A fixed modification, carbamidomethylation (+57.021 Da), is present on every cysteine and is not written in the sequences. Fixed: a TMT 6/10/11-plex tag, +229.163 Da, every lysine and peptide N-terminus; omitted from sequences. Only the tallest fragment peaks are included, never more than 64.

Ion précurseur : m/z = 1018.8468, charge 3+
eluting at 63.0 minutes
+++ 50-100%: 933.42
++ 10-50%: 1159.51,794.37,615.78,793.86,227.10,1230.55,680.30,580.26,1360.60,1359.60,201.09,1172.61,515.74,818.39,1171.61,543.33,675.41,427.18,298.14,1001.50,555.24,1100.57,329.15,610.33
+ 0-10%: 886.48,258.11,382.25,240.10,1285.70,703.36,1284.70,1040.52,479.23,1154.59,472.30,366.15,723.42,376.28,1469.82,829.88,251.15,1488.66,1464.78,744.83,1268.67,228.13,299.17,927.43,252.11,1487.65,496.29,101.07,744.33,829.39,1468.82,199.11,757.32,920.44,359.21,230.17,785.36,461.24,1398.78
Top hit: ELACDDPEAEQVALLAVDYLNNHLL - 0.99
Formula: C131[13C]4H213N32[15N]O45S
Calculated monoisotopic mass: 3053.5219 Da
Protein match: Alpha-2-HS-glycoprotein (Ahsg, P29699)
Observed mass: 3053.519 Da
Cleavage: one end was not made by the enzyme
Order not fixed by the main ion series: P7-E8, A13-L14, H23-L25
Peak identities:
ion	m/z
y3	382.25
y4	496.29
y5	610.33
y6	723.42
y7	886.48
y8	1001.50
y9	1100.57
y10	1171.61
y11	1284.70
y13	1468.82
b1	359.21
b2	472.30
b3	543.33
b4	703.36
b5	818.39
b6	933.42
b8	1159.51
b9	1230.55
b10	1359.60
b11	1487.65
y10-NH3	1154.59
internal PE-CO	199.11
internal EA	201.09
internal PE	227.10
internal QV	228.13
internal EQ-H2O	240.10
internal HL	251.15
internal NH	252.11
internal EQ	258.11
internal PEA	298.14
internal QVA	299.17
internal AEQ	329.15
internal NNH	366.15
internal PEAE	427.18
internal LNNH	479.23
internal PEAEQ	555.24
Q immonium	101.07
whole tag	230.17
y10 iso1	1172.61
y11 iso1	1285.70
b10 iso1	1360.60
y13 iso1	1469.82
b11 iso1	1488.66

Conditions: The origin of the sample is Mus musculus. Conditions of this sample: strain: NOD; fraction: HiRIEF fraction 02. Protein cleavage by trypsin. Recorded with HCD fragmentation (instrument: Q Exactive HF).